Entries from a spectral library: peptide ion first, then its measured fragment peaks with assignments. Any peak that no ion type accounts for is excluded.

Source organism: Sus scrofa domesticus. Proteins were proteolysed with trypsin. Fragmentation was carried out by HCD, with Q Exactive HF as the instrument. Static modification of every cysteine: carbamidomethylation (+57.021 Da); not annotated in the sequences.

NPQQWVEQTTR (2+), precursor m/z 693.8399
101.071	54	imm(Q)
175.119	84	y1
505.271	45	y4
634.316	46	y5
636.816	46	y10²⁺
733.384	71	y6
919.456	100	y7
1047.509	72	y8
Estimated probability: 99%

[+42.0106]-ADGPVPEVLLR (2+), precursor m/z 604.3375
175.117	8	y1
229.082	18	b2
270.108	13	internal DGP
286.103	22	b3
363.729	11	y6²⁺
500.358	13	y4
726.451	100	y6
922.564	12	y8
Estimated probability: 99%

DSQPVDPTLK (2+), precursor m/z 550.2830
101.071	79	imm(Q)
129.102	63	y1-H2O
130.086	19	y1-NH3
147.113	43	y1
175.071	13	a2
185.056	28	b2-H2O
203.066	14	b2
312.156	19	internal PVD
313.114	22	b3-H2O
440.290	14	y4-H2O
458.297	98	y4
573.323	19	y5
623.340	13	internal PVDPTL
769.445	100	y7
Estimated probability: 99%

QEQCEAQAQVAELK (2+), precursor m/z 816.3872
101.071	54	a1
129.102	46	y1-H2O
147.112	80	y1
200.103	48	internal AQ
230.112	46	a2
240.098	66	b2-H2O
241.081	61	b2-NH3
258.109	51	b2
260.195	59	y2
368.156	46	b3-H2O
369.140	94	b3-NH3
371.231	36	y3-H2O
389.236	41	y3
460.274	100	y4
529.164	31	b4-NH3
559.346	66	y5
687.397	38	y6
758.436	95	y7
807.380	37	precursor-H2O²⁺
807.872	57	precursor-NH3²⁺
869.459	41	y8-NH3
957.528	73	y9
1055.417	43	b9-H2O
1246.595	43	y11
Estimated probability: 99%